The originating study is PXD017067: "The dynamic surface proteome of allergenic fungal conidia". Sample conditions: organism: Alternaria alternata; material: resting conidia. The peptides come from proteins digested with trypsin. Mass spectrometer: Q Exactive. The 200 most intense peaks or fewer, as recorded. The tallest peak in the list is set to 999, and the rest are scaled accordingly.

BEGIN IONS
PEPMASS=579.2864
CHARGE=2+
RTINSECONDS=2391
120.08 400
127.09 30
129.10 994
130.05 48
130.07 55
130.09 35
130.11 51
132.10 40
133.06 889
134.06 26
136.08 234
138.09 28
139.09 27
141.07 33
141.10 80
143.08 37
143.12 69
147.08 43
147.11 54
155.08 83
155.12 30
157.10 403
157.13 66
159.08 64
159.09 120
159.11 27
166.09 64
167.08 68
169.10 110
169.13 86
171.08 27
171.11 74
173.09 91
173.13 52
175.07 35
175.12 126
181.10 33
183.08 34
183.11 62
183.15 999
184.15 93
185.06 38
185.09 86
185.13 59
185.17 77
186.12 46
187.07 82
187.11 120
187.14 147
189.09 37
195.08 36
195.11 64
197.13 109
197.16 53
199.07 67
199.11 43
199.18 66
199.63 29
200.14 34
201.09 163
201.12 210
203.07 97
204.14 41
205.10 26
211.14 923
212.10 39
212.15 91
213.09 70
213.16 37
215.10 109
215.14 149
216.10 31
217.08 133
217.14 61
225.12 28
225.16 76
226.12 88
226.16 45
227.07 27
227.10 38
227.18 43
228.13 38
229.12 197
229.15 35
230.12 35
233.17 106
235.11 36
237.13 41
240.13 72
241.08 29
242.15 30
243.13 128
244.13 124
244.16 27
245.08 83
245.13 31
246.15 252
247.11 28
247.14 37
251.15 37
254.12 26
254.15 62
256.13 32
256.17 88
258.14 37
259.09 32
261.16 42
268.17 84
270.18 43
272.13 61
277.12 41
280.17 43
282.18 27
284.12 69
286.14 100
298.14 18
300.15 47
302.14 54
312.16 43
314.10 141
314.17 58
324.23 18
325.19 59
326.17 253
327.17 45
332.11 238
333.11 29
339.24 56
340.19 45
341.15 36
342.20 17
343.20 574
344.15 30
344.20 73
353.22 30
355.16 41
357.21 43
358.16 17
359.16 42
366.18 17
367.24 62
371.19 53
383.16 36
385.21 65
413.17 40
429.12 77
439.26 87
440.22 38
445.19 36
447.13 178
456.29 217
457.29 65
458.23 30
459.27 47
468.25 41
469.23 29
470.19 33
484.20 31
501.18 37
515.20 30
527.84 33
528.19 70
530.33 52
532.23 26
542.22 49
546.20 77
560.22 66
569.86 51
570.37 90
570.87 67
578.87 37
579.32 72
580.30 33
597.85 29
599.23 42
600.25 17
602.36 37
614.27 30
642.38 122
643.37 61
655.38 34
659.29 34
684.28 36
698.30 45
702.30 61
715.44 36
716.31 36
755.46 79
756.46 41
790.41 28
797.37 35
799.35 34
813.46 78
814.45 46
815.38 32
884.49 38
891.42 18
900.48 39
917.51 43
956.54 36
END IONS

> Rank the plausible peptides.
GVVDSEDLPLN
Match confidence: 99%

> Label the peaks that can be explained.
133.06 y1; 246.15 y2; 343.20 y3; 157.10 b2; 256.17 b3; 371.19 b4; 458.23 b5; 702.30 b7; 815.38 b8; 228.13 y2-18; 229.12 y2-17; 325.19 y3-18; 326.17 y3-17; 139.09 b2-18; 440.22 b5-18; 684.28 b7-18; 797.37 b8-18; 129.10 a2; 284.12 internal-VDS-18; 302.14 internal-VDS; 314.10 internal-DSE-18; 314.17 internal-VVD; 324.23 internal-LPL; 332.11 internal-DSE; 358.16 internal-EDL; 445.19 internal-SEDL; 447.13 internal-DSED; 134.06 y1 iso1; 327.17 y3-17 iso1; 333.11 internal-DSE iso1; 344.20 y3 iso1

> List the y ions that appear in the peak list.
y1, y2 and y3.

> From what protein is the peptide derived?
Heat shock protein 90 (hsp90, P40292, Aspergillus fumigatus), residues 364 to 374; it is shared, with other genes numbering 4.